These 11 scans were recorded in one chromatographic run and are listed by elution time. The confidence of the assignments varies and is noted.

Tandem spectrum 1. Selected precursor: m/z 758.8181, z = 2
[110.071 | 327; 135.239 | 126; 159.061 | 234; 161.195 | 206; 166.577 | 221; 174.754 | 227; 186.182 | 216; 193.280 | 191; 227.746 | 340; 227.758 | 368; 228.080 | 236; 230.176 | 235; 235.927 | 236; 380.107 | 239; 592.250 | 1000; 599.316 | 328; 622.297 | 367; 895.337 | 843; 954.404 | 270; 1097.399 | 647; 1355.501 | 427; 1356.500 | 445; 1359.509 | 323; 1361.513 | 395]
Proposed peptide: [TMTpro]-DSDGMDEQC[Carbamidomethyl]R [0.90]
Modifications: a TMTpro tag on the N-terminus and carbamidomethylation on C9 | Matched intensity: 34% | Bond coverage: 3 of 9 | Species: Homo sapiens | Order taken from the database: S2-D3, G4-D6, E7-R10
Fragment matches:
- y4, 592.250
- b3, 622.297
- y7, 895.337
- y9, 1097.399

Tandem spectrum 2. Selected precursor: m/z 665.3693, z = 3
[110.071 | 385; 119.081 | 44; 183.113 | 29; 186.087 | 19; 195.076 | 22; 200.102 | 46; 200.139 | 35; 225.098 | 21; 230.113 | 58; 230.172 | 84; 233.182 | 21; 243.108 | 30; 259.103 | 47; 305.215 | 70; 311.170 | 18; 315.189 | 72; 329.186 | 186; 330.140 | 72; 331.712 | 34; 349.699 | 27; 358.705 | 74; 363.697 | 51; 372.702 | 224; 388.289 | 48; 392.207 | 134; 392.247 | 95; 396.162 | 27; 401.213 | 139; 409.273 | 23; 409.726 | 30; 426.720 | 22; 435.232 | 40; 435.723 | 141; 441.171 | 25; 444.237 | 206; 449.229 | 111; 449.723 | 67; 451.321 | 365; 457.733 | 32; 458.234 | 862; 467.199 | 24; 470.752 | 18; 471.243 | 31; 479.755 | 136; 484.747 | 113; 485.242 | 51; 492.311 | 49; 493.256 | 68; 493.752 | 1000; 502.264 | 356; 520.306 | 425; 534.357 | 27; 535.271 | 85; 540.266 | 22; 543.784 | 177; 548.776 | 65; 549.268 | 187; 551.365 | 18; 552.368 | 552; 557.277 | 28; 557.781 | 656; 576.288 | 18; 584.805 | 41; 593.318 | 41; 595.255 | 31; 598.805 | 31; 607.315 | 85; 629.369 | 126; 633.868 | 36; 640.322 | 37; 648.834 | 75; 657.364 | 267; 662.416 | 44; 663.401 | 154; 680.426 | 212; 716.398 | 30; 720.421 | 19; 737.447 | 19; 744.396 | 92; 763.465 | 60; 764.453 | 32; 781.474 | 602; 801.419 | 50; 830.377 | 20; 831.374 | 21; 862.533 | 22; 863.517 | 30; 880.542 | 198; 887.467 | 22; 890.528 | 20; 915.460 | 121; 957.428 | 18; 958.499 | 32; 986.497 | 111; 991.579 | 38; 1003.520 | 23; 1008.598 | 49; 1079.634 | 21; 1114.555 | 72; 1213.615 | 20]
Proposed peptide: [TMTpro]-SQHSGNAQVTQTK[TMTpro] [0.99]
Modifications: a TMTpro tag on the N-terminus and a TMTpro tag on K13 | Matched intensity: 79% | Bond coverage: 12 of 12 | Species: Homo sapiens | Order taken from the database: none
Fragment matches:
- imm(H), 110.071
- int NA, 186.087
- int AQ, 200.102
- int HS, 225.098
- int TQ, 230.113
- int GNA, 243.108
- int SGN, 259.103
- tag ion, 305.215
- b3(2+), 329.186
- int SGNA, 330.140
- y3-H2O(2+), 331.712
- b4-H2O(2+), 363.697
- b4(2+), 372.702
- b5-H2O(2+), 392.207
- b1, 392.247
- int HSGN, 396.162
- b5(2+), 401.213
- b6-H2O(2+), 449.229
- b6-NH3(2+), 449.723
- y1, 451.321
- b6(2+), 458.234
- b7-H2O(2+), 484.747
- b7-NH3(2+), 485.242
- a2, 492.311
- b7(2+), 493.752
- b2, 520.306
- y2-H2O, 534.357
- b8-H2O(2+), 548.776
- b8-NH3(2+), 549.268
- y2, 552.368
- b8(2+), 557.781
- b9-NH3(2+), 598.805
- b9(2+), 607.315
- a3, 629.369
- b10-H2O(2+), 648.834
- b3, 657.364
- y3-H2O, 662.416
- y3-NH3, 663.401
- y3, 680.426
- a4, 716.398
- b4, 744.396
- y4-H2O, 763.465
- y4-NH3, 764.453
- y4, 781.474
- b5, 801.419
- y5-H2O, 862.533
- y5-NH3, 863.517
- y5, 880.542
- a6, 887.467
- b6, 915.460
- a7, 958.499
- b7, 986.497
- y6-NH3, 991.579
- y6, 1008.598
- y7, 1079.634
- b8, 1114.555
- b9, 1213.615

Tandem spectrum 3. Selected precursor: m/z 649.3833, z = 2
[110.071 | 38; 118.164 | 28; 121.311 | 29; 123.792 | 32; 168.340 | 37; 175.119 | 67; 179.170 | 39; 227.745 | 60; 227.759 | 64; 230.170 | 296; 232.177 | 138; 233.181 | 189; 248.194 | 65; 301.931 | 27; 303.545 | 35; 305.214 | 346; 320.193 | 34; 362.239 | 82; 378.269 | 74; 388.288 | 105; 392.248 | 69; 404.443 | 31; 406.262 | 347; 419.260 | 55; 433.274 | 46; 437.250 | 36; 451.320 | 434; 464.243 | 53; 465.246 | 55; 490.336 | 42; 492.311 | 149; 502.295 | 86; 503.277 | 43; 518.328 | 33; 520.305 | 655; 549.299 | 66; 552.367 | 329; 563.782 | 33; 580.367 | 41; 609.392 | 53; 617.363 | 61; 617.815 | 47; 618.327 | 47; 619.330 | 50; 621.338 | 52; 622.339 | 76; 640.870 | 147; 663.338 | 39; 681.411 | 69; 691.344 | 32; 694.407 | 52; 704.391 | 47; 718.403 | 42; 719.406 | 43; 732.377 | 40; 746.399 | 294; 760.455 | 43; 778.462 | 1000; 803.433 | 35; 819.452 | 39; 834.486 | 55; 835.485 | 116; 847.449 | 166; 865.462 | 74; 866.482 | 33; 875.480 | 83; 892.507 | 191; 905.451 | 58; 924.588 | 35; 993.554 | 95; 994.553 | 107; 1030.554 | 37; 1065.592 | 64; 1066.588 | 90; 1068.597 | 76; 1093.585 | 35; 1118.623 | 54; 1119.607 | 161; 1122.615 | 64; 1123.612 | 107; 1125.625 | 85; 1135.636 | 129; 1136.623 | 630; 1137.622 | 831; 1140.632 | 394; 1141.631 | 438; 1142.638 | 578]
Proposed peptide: [TMTpro]-AGSPETK[TMTpro] [0.90]
Modifications: a TMTpro tag on the N-terminus and a TMTpro tag on K7 | Matched intensity: 34% | Bond coverage: 5 of 6 | Species: Homo sapiens | Order taken from the database: A1-G2
Fragment matches:
- tag ion, 305.214
- b2, 433.274
- y1, 451.320
- a3, 492.311
- b3-H2O, 502.295
- b3, 520.305
- y2, 552.367
- b4, 617.363
- precursor-NH3(2+), 640.870
- y3, 681.411
- a5, 718.403
- b5, 746.399
- y4-H2O, 760.455
- y4, 778.462
- a6, 819.452
- b6, 847.449

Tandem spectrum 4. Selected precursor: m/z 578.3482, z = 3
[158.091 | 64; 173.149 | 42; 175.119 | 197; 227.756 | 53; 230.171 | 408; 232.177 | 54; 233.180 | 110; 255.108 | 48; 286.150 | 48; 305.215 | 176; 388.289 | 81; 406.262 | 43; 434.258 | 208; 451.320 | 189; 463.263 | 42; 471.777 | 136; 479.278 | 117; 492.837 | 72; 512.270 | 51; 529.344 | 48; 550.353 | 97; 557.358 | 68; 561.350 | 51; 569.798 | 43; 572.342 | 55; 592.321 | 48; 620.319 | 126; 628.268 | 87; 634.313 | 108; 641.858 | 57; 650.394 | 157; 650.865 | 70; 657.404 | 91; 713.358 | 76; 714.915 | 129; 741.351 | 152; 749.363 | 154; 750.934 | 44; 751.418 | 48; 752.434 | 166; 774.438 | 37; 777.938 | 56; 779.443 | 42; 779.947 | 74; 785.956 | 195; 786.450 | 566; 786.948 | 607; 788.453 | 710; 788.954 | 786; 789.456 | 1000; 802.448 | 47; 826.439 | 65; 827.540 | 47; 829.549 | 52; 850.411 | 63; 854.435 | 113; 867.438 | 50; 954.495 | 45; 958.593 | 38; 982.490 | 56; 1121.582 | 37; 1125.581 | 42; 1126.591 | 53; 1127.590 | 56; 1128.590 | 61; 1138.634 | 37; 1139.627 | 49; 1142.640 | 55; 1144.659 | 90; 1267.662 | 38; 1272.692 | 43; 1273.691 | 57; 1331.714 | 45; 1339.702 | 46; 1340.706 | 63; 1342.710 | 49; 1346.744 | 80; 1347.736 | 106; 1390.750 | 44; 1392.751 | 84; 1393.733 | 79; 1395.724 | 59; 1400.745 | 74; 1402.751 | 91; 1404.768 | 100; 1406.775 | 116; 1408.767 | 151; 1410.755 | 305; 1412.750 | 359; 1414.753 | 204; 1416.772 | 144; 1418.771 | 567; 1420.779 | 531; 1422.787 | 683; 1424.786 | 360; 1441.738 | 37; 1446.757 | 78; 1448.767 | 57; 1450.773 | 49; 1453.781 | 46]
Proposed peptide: [TMTpro]-EGEETK[TMTpro]K[TMTpro] [0.55]; [TMTpro]-EEGEK[TMTpro]TK[TMTpro] [0.30]
Different peptides fit this precursor.
Fragment matches (best match):
- tag ion, 305.215
- a1, 406.262
- b1, 434.258
- y1, 451.320
- y3(2+), 492.837
- y4(2+), 557.358
- precursor-H2O(3+), 572.342
- a3, 592.321
- b3, 620.319
- b6(2+), 641.858
- y6(2+), 650.394
- b4, 749.363
- b5, 850.411

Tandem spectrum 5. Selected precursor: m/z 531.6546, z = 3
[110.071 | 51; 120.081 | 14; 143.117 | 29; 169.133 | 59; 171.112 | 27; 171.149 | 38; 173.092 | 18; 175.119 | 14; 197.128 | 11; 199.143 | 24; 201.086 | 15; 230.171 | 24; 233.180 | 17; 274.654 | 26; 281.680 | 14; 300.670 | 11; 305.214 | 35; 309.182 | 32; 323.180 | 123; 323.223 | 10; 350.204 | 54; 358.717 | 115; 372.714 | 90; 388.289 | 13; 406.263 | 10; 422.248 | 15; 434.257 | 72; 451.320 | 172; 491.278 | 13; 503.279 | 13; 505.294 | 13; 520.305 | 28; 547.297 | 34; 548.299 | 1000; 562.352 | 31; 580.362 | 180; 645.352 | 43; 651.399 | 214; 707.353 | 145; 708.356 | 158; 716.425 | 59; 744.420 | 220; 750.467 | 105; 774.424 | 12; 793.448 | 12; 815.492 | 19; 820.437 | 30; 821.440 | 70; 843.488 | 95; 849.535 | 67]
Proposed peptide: [TMTpro]-ENPVVVAEK[TMTpro] [0.99]
Modifications: a TMTpro tag on the N-terminus and a TMTpro tag on K9 | Matched intensity: 70% | Bond coverage: 8 of 8 | Species: Homo sapiens | Order taken from the database: none
Fragment matches:
- int VA-CO, 143.117
- int PV-CO, 169.133
- int VA, 171.112
- int VV-CO, 171.149
- int AE-CO, 173.092
- int PV, 197.128
- int VV, 199.143
- int AE, 201.086
- y2-H2O(2+), 281.680
- tag ion, 305.214
- a1, 406.263
- b1, 434.257
- y1, 451.320
- a2, 520.305
- b2, 548.299
- y2-H2O, 562.352
- y2, 580.362
- b3, 645.352
- y3, 651.399
- a4, 716.425
- b4, 744.420
- y4, 750.467
- a5, 815.492
- b5, 843.488
- y5, 849.535

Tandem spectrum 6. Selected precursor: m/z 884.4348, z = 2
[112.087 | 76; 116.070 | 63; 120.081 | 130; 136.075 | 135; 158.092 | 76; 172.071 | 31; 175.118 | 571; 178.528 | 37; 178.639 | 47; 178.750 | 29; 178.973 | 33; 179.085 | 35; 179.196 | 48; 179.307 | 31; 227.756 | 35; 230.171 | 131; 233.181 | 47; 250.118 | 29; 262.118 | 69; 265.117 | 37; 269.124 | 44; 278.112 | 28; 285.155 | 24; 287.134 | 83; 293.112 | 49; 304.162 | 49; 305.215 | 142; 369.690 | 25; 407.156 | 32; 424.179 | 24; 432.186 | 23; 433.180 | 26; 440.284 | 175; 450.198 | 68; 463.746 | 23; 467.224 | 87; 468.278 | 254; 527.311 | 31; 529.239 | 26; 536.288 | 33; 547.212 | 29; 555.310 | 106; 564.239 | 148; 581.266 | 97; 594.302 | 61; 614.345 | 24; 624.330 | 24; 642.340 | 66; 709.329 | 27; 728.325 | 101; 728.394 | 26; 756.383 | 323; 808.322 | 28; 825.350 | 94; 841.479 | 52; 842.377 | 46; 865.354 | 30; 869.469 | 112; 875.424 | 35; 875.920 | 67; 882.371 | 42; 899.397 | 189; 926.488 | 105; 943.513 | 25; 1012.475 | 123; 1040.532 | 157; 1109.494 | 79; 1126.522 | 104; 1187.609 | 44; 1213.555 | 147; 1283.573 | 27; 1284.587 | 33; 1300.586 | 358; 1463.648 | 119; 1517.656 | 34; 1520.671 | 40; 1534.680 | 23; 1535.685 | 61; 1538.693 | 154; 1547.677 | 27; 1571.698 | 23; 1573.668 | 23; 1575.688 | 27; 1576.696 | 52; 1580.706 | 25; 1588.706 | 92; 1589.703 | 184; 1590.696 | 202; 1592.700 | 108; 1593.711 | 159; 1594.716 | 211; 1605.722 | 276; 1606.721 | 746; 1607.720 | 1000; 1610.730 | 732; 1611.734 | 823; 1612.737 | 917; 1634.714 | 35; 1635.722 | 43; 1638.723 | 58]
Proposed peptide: [TMTpro]-YSSNLGNFNYER [0.99]
Modifications: a TMTpro tag on the N-terminus | Matched intensity: 37% | Bond coverage: 11 of 11 | Order taken from the database: none
Fragment matches:
- imm(R-NH3), 112.087
- imm(F), 120.081
- imm(Y), 136.075
- y1-NH3, 158.092
- y1, 175.118
- int NLG, 285.155
- y2-NH3, 287.134
- y2, 304.162
- tag ion, 305.215
- int NYE, 407.156
- int GNFN, 433.180
- a1, 440.284
- y7(2+), 450.198
- y3, 467.224
- b1, 468.278
- a2, 527.311
- b2, 555.310
- y4-NH3, 564.239
- y4, 581.266
- a3, 614.345
- b3-H2O, 624.330
- b3, 642.340
- b4, 756.383
- y6-NH3, 825.350
- y6, 842.377
- b5, 869.469
- precursor-H2O(2+), 875.424
- precursor-NH3(2+), 875.920
- y7-NH3, 882.371
- y7, 899.397
- b6, 926.488
- y8, 1012.475
- b7, 1040.532
- y9-NH3, 1109.494
- y9, 1126.522
- b8, 1187.609
- y10, 1213.555
- y11-NH3, 1283.573
- y11-NH3 M+1, 1284.587
- y11, 1300.586

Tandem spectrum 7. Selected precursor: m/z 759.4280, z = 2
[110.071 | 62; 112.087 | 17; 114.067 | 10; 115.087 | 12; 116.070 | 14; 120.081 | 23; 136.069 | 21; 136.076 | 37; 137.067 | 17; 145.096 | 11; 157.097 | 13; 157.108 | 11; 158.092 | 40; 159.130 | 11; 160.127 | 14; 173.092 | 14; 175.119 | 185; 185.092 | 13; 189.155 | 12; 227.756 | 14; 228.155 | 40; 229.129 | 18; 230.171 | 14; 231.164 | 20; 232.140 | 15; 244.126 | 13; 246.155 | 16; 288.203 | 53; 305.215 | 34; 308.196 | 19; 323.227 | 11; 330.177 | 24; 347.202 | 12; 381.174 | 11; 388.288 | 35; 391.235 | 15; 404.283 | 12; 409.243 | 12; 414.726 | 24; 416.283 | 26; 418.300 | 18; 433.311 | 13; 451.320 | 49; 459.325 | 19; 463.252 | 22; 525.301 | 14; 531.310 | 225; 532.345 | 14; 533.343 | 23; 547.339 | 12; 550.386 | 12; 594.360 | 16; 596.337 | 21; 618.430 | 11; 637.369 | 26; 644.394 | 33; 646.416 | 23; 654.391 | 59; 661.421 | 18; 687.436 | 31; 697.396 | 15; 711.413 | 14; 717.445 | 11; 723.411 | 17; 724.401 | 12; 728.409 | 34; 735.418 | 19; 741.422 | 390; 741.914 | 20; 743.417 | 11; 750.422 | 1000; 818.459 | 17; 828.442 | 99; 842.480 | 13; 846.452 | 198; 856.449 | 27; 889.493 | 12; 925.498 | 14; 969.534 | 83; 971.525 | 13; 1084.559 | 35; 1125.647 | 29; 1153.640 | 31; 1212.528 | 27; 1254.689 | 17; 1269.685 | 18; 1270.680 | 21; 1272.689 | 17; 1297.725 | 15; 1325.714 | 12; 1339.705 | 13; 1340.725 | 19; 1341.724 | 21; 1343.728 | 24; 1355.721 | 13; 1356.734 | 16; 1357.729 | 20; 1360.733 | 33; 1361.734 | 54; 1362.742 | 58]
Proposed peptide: [TMTpro]-LEEVNLNNIR [0.90]
Modifications: a TMTpro tag on the N-terminus | Matched intensity: 34% | Bond coverage: 7 of 9 | Species: Homo sapiens | Order taken from the database: L6-N8
Fragment matches:
- imm(R-NH3), 112.087
- y1-H2O, 157.108
- y1-NH3, 158.092
- y1, 175.119
- y2, 288.203
- tag ion, 305.215
- b1, 418.300
- b2, 547.339
- y6, 743.417
- precursor-H2O(2+), 750.422
- y7, 842.480
- b5, 889.493
- y8, 971.525

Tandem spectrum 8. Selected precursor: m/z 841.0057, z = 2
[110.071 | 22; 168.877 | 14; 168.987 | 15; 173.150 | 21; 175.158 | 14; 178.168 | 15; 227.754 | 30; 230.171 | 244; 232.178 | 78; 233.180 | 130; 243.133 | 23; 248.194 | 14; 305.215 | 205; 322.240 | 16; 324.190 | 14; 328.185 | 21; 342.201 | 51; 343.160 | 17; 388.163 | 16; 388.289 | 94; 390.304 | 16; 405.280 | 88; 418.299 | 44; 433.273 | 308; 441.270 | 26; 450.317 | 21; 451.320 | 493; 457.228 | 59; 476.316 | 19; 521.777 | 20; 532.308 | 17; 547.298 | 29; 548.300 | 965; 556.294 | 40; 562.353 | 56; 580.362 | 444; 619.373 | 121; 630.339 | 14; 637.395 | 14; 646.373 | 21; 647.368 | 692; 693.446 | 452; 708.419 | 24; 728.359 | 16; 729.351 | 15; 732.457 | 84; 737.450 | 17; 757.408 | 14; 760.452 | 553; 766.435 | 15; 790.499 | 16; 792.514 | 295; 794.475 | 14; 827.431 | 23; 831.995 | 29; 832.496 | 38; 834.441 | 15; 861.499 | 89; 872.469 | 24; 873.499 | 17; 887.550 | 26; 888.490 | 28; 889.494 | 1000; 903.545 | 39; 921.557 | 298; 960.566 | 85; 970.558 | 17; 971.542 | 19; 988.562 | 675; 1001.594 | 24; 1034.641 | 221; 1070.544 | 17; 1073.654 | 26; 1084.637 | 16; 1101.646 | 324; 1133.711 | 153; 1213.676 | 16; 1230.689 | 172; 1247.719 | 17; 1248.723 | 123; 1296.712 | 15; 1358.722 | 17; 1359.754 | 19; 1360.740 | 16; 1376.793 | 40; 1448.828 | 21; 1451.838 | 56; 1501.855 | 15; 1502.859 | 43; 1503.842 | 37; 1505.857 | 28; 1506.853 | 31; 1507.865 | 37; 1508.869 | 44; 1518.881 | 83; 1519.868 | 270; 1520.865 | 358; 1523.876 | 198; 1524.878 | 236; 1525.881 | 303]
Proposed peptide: [TMTpro]-QDVIEVIEK[TMTpro] [0.99]
Modifications: a TMTpro tag on the N-terminus and a TMTpro tag on K9 | Matched intensity: 71% | Bond coverage: 8 of 8 | Species: Homo sapiens | Order taken from the database: none
Fragment matches:
- int IE, 243.133
- tag ion, 305.215
- int VIE-H2O, 324.190
- int DVI, 328.185
- int VIE, 342.201
- a1, 405.280
- b1, 433.273
- int VIEV, 441.270
- y1, 451.320
- int DVIE, 457.228
- b2, 548.300
- y2-H2O, 562.353
- y2, 580.362
- a3, 619.373
- b3-NH3, 630.339
- b3, 647.368
- y3, 693.446
- a4, 732.457
- b4, 760.452
- y4, 792.514
- precursor-H2O(2+), 831.995
- precursor-NH3(2+), 832.496
- a5, 861.499
- b5-NH3, 872.469
- b5, 889.494
- y5-H2O, 903.545
- y5, 921.557
- a6, 960.566
- b6-H2O, 970.558
- b6-NH3, 971.542
- b6, 988.562
- y6, 1034.641
- a7, 1073.654
- b7, 1101.646
- y7, 1133.711
- b8, 1230.689

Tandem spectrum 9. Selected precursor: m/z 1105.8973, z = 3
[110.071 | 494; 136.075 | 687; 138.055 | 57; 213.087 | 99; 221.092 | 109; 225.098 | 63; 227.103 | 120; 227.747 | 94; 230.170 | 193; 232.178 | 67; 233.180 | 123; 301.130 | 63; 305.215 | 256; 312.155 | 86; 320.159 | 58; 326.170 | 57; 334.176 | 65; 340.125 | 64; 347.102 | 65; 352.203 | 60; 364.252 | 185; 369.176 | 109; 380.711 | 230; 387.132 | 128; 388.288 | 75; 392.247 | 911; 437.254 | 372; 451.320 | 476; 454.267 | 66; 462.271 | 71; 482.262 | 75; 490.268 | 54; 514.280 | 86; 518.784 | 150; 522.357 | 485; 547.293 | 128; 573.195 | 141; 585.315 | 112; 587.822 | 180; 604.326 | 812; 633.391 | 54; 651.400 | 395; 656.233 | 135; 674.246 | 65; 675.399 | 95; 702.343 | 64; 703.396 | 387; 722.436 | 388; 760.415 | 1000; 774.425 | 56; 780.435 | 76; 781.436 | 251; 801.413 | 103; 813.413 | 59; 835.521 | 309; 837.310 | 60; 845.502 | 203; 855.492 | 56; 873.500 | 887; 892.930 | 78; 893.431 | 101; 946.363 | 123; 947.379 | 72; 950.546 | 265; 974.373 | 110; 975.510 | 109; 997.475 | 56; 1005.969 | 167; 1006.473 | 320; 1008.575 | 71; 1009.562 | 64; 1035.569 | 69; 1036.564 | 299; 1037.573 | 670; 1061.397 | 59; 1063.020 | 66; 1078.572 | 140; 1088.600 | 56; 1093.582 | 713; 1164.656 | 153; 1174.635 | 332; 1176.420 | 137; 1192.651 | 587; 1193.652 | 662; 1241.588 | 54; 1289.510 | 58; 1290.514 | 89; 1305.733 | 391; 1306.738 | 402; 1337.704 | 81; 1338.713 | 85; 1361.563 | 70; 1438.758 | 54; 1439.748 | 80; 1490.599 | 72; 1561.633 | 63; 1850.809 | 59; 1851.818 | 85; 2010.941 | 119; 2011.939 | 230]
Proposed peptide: [TMTpro]-SPDVGLYGVIPEC[Carbamidomethyl]GETYHSDLAEAK[TMTpro] [0.99]
Modifications: a TMTpro tag on the N-terminus, carbamidomethylation on C13 and a TMTpro tag on K25 | Matched intensity: 77% | Bond coverage: 20 of 24 | Species: Homo sapiens | Order taken from the database: P2-D3, P11-E12, C13-E15
Fragment matches:
- imm(H), 110.071
- imm(Y), 136.075
- int PD, 213.087
- int YG, 221.092
- int HS, 225.098
- int PE, 227.103
- int YH, 301.130
- tag ion, 305.215
- int PDV, 312.155
- int YGV, 320.159
- int GLY, 334.176
- int HSD, 340.125
- int EC[Carbamidomethyl]G, 347.102
- a1, 364.252
- int PDVG, 369.176
- int PEC[Carbamidomethyl], 387.132
- b1, 392.247
- y1, 451.320
- int PDVGL, 482.262
- y2, 522.357
- int PEC[Carbamidomethyl]GE, 573.195
- y8(2+), 587.822
- b3, 604.326
- y3-H2O, 633.391
- y3, 651.400
- int PEC[Carbamidomethyl]GET, 674.246
- a4, 675.399
- b4, 703.396
- y4, 722.436
- b5, 760.415
- y5, 835.521
- a6, 845.502
- b6-H2O, 855.492
- b6, 873.500
- y13(2+), 892.930
- y13(2+) M+1, 893.431
- y6, 950.546
- y15(2+), 1005.969
- y15(2+) M+1, 1006.473
- b7, 1036.564
- y7, 1037.573
- b8, 1093.582
- a9, 1164.656
- y8, 1174.635
- b9, 1192.651
- b9 M+1, 1193.652
- b10, 1305.733
- b10 M+1, 1306.738
- y9, 1337.704
- y9 M+1, 1338.713
- y10, 1438.758
- y15, 2010.941
- y15 M+1, 2011.939

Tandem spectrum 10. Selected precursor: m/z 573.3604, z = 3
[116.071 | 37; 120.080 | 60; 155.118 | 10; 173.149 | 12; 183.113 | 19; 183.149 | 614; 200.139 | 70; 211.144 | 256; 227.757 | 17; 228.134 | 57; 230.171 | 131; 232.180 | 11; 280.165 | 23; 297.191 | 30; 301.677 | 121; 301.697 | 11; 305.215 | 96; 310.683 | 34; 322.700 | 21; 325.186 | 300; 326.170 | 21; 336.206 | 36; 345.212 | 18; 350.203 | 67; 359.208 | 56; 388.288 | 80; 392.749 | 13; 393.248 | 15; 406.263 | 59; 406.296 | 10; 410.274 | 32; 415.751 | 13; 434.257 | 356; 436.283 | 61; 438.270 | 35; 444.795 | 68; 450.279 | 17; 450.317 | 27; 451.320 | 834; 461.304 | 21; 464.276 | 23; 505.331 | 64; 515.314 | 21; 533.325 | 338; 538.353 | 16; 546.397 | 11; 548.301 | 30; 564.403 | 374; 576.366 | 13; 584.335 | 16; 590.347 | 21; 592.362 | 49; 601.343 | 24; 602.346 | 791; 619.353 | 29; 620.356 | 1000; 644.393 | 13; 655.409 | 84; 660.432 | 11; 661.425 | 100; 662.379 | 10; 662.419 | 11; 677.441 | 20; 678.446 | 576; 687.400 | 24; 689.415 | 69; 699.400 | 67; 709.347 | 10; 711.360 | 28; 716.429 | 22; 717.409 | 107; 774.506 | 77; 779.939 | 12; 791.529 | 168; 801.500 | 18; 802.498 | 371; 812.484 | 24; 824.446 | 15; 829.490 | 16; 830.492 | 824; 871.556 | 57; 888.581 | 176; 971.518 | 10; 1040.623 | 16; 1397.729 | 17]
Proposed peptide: [TMTpro]-EVSPLPLNLK[TMTpro] [0.99]
Modifications: a TMTpro tag on the N-terminus and a TMTpro tag on K10 | Matched intensity: 85% | Bond coverage: 9 of 9 | Species: Homo sapiens | Order taken from the database: none
Fragment matches:
- int PL-CO, 183.149
- int LN-CO, 200.139
- int PL, 211.144
- int LN, 228.134
- tag ion, 305.215
- int PLN, 325.186
- a1, 406.263
- b1, 434.257
- y5-NH3(2+), 436.283
- int LPLN, 438.270
- y5(2+), 444.795
- y1, 451.320
- a2, 505.331
- b2-H2O, 515.314
- b2, 533.325
- y2, 564.403
- a3, 592.362
- b3-H2O, 602.346
- b3, 620.356
- y3-H2O, 660.432
- y3-NH3, 661.425
- y3, 678.446
- a4, 689.415
- b4-H2O, 699.400
- b4, 717.409
- y4-NH3, 774.506
- y4, 791.529
- a5, 802.498
- b5-H2O, 812.484
- b5, 830.492
- y5-NH3, 871.556
- y5, 888.581
- b7, 1040.623

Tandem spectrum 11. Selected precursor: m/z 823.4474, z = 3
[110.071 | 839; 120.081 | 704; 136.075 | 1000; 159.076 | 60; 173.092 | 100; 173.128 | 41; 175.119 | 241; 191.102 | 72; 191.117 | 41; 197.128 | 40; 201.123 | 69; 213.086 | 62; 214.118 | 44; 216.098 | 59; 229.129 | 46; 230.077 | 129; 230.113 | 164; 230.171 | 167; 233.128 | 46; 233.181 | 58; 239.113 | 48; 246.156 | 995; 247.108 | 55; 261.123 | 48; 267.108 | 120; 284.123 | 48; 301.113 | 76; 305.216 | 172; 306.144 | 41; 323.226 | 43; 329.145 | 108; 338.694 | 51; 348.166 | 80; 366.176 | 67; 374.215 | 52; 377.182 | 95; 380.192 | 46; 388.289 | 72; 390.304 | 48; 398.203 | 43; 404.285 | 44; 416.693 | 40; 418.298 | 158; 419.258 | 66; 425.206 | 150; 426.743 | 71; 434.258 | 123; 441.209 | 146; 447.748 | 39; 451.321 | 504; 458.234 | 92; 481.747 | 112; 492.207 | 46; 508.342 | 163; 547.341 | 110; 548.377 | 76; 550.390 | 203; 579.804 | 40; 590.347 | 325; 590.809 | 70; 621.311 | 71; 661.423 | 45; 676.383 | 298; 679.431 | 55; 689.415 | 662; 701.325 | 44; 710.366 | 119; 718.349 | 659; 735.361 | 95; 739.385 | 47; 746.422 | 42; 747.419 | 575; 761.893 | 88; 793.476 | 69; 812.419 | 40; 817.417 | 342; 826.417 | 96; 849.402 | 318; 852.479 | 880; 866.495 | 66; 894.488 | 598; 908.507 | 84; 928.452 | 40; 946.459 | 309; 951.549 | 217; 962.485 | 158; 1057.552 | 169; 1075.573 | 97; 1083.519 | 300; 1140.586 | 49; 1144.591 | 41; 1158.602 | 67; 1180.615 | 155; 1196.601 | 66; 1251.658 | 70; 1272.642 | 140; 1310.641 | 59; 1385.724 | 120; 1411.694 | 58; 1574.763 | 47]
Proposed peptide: [TMTpro]-NSDNNLLSLDGLDNEVK[TMTpro] [0.90]
Modifications: a TMTpro tag on the N-terminus and a TMTpro tag on K17 | Matched intensity: 12% | Bond coverage: 10 of 16 | Species: Homo sapiens | Order taken from the database: S2-N4, S8-L12
Fragment matches:
- tag ion, 305.216
- b1, 419.258
- y1, 451.321
- y2, 550.390
- y3-H2O, 661.423
- y3, 679.431
- b4, 735.361
- y4, 793.476
- b5, 849.402
- y5, 908.507
- b6, 962.485
- b7, 1075.573
- b8-H2O, 1144.591

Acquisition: The sample derives from Homo sapiens. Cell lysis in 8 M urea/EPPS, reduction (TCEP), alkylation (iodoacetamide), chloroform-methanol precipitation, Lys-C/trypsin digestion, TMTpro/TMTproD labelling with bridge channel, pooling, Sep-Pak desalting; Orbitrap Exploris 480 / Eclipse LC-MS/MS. The sample: material: cells. Enzyme used for proteolysis: trypsin. Precursors were fragmented using HCD.